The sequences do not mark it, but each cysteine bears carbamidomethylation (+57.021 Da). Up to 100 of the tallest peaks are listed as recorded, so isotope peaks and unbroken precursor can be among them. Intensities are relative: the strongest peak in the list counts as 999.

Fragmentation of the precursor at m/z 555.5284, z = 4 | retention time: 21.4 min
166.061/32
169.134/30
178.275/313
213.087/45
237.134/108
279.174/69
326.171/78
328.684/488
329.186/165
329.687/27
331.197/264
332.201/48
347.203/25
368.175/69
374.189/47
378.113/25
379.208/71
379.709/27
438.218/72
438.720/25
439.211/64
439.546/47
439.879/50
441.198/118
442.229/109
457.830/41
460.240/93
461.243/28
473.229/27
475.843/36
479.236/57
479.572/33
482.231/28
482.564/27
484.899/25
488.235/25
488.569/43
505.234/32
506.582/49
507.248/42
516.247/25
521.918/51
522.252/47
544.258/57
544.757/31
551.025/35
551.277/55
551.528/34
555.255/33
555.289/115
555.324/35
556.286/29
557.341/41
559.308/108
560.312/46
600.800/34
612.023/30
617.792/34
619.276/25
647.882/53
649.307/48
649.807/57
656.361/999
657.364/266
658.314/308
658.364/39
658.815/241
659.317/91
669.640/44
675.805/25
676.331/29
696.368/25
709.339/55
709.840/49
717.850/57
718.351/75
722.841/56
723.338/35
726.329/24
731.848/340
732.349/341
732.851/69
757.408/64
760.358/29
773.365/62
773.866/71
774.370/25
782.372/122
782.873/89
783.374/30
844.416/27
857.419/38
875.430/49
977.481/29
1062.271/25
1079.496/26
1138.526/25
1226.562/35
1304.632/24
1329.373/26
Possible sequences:
1. VHMHNKQPDLDFTPVEPSK - 99%
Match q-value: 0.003; Protein match: DNA replication licensing factor MCM7 (MCM7, P38132); Protein positions: 619-637; Organism: Saccharomyces cerevisiae; Observed mass: 2218.084 Da; Peptide ends: one end was not made by the enzyme
Explained peaks: 213.087 (internal-PD), 237.134 (b2), 326.171 (internal-PDL), 328.684 (y6 2+), 329.186 (y6 2+ isotope), 329.687 (y6 2+ 2nd isotope), 331.197 (y3), 332.201 (y3 isotope), 368.175 (b3), 374.189 (b6 2+), 379.208 (y7 2+), 379.709 (y7 2+ isotope), 438.218 (b7 2+), 438.720 (b7 2+ isotope), 439.211 (b11 3+), 439.546 (b11 3+ isotope), 439.879 (b11 3+ 2nd isotope), 441.198 (internal-PDLD), 442.229 (y4-H2O), 460.240 (y4), 461.243 (y4 isotope), 488.235 (b12 3+), 488.569 (b12 3+ isotope), 505.234 (b4), 521.918 (b13 3+), 522.252 (b13 3+ isotope), 544.258 (b9 2+), 544.757 (b9 2+ isotope), 551.025 (p-H2O 4+), 551.277 (p-H2O 4+ isotope), 551.528 (p-H2O 4+ 2nd isotope), 559.308 (y5), 560.312 (y5 isotope), 600.800 (b10 2+), 619.276 (b5), 649.307 (b11-H2O 2+), 649.807 (b11-NH3 2+), 656.361 (y6), 657.364 (y6 isotope), 658.314 (b11 2+), 658.364 (y6 2nd isotope), 658.815 (b11 2+ isotope), 659.317 (b11 2+ 2nd isotope), 722.841 (b12-H2O 2+), 723.338 (b12-H2O 2+ isotope), 731.848 (b12 2+), 732.349 (b12 2+ isotope), 732.851 (b12 2+ 2nd isotope), 757.408 (y7), 773.365 (b13-H2O 2+), 773.866 (b13-H2O 2+ isotope), 774.370 (b13-H2O 2+ 2nd isotope), 782.372 (b13 2+), 782.873 (b13 2+ isotope), 783.374 (b13 2+ 2nd isotope), 857.419 (b7-H2O), 875.430 (b7)

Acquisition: Species sampled: Saccharomyces cerevisiae. Crosslinking mass spectrometry was used to check the 3D organisation of the phosphorylated MCM2-7 double hexamer bound to Sld3-Sld7, especially the flexible Sld3/7 regions, in support of cryo-EM models. A single BS3-crosslinked preparation was digested and fractionated by size exclusion chromatography, and each fraction was analysed by LC-MS/MS, with some fractions injected twice. Experimental condition: run type: fraction series; material: purified MCM2-7 double hexamer-Sld3/Sld7 protein complex; treatment: BS3 crosslinking; dose: 5 mM BS3; extract: tryptic peptides, size exclusion enriched crosslinked peptides; fraction: SEC fraction 8. Digestion: trypsin. Spectra from Orbitrap Fusion Lumos.